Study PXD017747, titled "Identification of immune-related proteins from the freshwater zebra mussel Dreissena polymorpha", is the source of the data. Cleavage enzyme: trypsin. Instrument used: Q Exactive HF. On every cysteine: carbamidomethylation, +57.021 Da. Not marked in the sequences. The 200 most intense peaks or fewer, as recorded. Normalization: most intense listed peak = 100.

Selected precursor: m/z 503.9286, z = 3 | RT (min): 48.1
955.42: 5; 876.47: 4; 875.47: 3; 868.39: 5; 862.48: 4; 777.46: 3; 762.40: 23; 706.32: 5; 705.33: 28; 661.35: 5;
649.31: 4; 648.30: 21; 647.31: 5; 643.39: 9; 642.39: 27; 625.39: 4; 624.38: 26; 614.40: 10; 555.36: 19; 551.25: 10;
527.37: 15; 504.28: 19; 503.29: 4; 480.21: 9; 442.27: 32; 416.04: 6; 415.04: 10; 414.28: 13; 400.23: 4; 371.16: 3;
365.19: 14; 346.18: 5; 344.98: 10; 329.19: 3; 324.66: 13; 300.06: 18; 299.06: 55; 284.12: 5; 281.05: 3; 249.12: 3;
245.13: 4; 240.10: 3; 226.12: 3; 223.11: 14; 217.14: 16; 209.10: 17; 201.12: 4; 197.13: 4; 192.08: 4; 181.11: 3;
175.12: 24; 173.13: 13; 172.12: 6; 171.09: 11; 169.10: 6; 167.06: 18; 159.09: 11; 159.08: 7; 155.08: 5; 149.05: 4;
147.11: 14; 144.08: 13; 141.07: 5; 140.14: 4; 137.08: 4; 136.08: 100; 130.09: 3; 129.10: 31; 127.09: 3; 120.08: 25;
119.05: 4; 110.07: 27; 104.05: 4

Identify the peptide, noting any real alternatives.
* RATLLSYGPADSMK | high, 99%

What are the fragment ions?
imm Y (136.08), b4+ (442.27), y1-H2O+ (129.10), y7+ (705.33), b6+ (642.39), b6-H2O+ (624.38), y6+ (648.30), b5+ (555.36), a5+ (527.37), y1+ (147.11), y3+ (365.19), y6++ (324.66), a4+ (414.28), int(LS-CO) (173.13), a6+ (614.40), y5+ (551.25), b6+ 13C (643.39), y4+ (480.21), int(PA) (169.10), int(PAD) (284.12), y8+ (868.39), y9+ (955.42), int(GP) (155.08), imm M (104.05), imm Y 13C (137.08), b6-H2O+ 13C (625.39), int(LS) (201.12), b8+ (862.48), y1-NH3+ (130.09), int(PADS) (371.16), int(GP-CO) (127.09), b3+ (329.19)

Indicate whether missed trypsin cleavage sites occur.
1, C-terminal to R1.

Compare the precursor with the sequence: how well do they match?
The calculated m/z equals 503.9292; accordingly, the error equals -1.2 ppm.

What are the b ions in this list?
b3, b4, b5, b6 and b8.

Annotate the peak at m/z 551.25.
m/z 551.25 corresponds to y5+, i.e. the last 5 residues (ADSMK), charge 1+.